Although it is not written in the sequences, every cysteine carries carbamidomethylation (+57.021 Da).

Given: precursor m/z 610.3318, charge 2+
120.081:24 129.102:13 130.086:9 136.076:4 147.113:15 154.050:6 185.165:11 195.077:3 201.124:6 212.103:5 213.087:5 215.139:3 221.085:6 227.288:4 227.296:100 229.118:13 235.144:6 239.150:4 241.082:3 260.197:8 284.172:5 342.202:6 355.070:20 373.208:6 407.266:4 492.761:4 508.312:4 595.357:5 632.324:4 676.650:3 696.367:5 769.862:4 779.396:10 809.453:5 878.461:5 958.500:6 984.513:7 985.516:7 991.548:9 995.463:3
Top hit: VELVFSATPEK
ID confidence: 99%
Modifications: none; Chemical formula: C56H90N12O18; Monoisotopic mass: 1218.6496 Da; Precursor mass error: -0.5 ppm; Backbone bonds with an ion: 6 of 10; Taxon: Homo sapiens; Residues the ladder does not order: V1-E2, S6-T8, P9-E10
Fragment ions:
120.081: Imm-F
129.102: y(1)-H2O
130.086: y(1)-NH3
147.113: y(1)
201.124: a(2)
229.118: b(2)
342.202: b(3)
373.208: y(3)
632.324: y(6)
779.396: y(7)
878.461: y(8)
991.548: y(9)

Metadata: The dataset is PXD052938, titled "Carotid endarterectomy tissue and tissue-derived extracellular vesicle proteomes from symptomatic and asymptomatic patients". Sample organism: Homo sapiens. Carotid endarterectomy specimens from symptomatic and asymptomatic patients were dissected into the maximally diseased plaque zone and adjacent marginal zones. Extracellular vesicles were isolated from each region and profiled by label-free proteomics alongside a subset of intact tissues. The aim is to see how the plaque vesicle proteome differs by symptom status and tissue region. enzyme=trypsin. Spectra were acquired by HCD fragmentation; the instrument was Orbitrap Exploris 480.